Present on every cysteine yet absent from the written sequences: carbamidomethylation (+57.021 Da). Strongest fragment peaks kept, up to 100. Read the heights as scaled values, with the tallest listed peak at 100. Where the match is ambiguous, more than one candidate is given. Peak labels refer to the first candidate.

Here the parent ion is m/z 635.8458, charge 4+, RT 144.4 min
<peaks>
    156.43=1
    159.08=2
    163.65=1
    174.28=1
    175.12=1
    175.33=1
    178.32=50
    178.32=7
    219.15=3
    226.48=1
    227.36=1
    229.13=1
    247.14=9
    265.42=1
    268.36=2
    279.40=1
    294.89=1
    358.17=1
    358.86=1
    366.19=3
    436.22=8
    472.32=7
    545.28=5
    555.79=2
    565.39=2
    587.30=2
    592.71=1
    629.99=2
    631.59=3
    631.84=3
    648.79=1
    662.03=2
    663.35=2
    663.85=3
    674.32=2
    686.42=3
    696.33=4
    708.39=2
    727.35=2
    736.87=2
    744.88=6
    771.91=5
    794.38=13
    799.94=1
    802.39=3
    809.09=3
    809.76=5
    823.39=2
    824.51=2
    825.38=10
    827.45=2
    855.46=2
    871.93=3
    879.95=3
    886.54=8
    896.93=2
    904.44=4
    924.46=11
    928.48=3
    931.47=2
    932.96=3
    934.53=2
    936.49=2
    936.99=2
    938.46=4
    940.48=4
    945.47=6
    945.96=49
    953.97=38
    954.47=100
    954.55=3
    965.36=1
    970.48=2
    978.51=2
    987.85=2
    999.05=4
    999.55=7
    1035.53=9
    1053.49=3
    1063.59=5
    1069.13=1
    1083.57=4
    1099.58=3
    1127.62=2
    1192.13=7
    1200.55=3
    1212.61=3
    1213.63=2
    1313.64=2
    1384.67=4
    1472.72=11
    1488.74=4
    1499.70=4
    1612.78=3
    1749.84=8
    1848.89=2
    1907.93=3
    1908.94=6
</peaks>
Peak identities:
175.12 y1 +R
771.91 y13++
879.95 y15++ +SE
936.49 y16++ +L
545.28 z4
674.32 z5 +E
871.93 z15++
928.48 z16++ +L
1035.53 z18++ +DV
1099.58 z19++ +K
809.09 z21+++ +NI
472.32 c4
686.42 c6 +DV
886.54 c8 +LS
934.53 c17++
999.05 c18++ +E
1127.62 c20++ +KE
1192.13 c21++ +E
219.15 b4-H2O++
631.59 p-NH3++++
631.84 p-NH3++++ 13C
936.99 y16++ 13C
999.55 c18++ 13C
Match: VNIKDVLSEGQEVIVQVEKEER, very likely, 90%
Elemental formula: C109H186N30O39 | Calculated mass: 2539.3493 Da | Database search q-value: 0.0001 | Precursor neutral mass: 2539.354 Da | Residues whose order the peaks leave open: N2-I3, D5-V6, G10-V17, K19-E20

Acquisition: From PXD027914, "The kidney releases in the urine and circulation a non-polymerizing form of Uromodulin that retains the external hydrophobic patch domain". Sample conditions: organism: Homo sapiens; method: Orbitrap Fusion Lumos, trypsin digest, EThcD. The digest was prepared with trypsin. Note that fragmentation was by EThcD.